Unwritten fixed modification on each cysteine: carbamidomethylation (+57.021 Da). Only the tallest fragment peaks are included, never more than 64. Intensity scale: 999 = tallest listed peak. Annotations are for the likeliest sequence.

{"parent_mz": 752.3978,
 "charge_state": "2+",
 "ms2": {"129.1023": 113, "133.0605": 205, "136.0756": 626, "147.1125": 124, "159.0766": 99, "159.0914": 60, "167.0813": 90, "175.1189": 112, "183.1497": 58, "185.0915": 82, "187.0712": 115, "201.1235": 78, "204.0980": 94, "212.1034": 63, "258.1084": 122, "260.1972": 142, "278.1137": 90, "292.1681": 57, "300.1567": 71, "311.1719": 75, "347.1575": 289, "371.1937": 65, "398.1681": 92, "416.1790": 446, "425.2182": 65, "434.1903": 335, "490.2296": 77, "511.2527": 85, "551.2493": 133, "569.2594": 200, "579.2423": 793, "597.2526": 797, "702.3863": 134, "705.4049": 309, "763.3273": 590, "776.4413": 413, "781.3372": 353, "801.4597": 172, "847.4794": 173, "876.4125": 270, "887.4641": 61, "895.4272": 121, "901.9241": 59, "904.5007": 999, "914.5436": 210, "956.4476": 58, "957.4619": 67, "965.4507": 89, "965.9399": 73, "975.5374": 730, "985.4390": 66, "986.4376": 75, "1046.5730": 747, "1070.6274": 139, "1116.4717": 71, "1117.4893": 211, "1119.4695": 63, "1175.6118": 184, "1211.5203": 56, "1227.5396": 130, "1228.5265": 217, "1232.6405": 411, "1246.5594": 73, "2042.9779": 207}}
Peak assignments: 175.1189 is y1 +R, 705.4049 is y6, 776.4413 is y7 +A, 847.4794 is y8 +A, 904.5007 is y9 +G, 975.5374 is y10 +A, 1046.5730 is y11 +A, 1175.6118 is y12 +E, 1232.6405 is y13 +G, 159.0766 is b2 +SA, 311.1719 is b4-H2O, 511.2527 is b6-H2O, 258.1084 is internal GEA, 300.1567 is internal LGE, 371.1937 is internal ALGE
Putative peptide: SALGEAAGAAGFNVLR (99%)
Modified residues: none; Calculated mass: 1502.7841 Da; Error: -2.1 ppm; Share of listed intensity explained: 34%; Neutral mass: 1502.781 Da; Residues whose order the peaks leave open: S1-A2, G11-L15

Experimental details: The sample originates from Mus musculus. The sample: strain: EGFP-SSC cell line; material: spermatogonial stem cell lysate; treatment: H3S10ph peptide bait; time: 48 h differentiation co-culture; extract: biotin-streptavidin peptide pull-down, on-bead digest. Protein digestion was performed with trypsin. Instrument of acquisition: Orbitrap Fusion Lumos. Multiply charged fragments may be listed at their singly charged m/z, since the data were charge-deconvoluted.